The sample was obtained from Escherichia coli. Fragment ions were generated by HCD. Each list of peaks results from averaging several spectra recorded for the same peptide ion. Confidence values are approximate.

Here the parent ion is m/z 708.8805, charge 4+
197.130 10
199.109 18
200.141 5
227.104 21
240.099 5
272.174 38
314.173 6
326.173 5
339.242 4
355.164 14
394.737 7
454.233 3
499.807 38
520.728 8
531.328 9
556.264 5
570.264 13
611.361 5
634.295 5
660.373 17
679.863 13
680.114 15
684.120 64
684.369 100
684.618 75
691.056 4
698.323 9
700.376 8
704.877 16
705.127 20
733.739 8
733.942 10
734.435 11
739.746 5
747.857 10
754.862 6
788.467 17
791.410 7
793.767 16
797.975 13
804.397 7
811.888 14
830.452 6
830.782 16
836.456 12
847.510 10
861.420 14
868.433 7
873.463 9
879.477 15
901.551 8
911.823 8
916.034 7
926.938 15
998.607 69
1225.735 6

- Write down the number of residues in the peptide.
  Length: 24 residues.

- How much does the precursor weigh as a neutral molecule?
  The expression (m/z − 1.00728) × 4 evaluates to 2831.493 Da.

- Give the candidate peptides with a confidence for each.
  VPEQYQQEHVQGAINIPLKEVKER - confident

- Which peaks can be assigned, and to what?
  197.130 b2, 326.173 b3, 339.242 int PLK, 355.164 int PEQ, 394.737 y6++, 454.233 b4, 499.807 y8++, 531.328 y4, 570.264 b9++, 660.373 y5, 684.120 y23++++, 684.369 y23++++ isotope, 684.618 y23++++ 2nd isotope, 733.942 y13++, 734.435 y13++ isotope, 747.857 b13++, 788.467 y6, 793.767 y20+++, 797.975 y14++, 804.397 b14++, 836.456 y21+++, 847.510 y15++, 861.420 b15++, 879.477 y22+++, 901.551 y7, 911.823 y23+++, 916.034 y16++, 998.607 y8, 1225.735 y10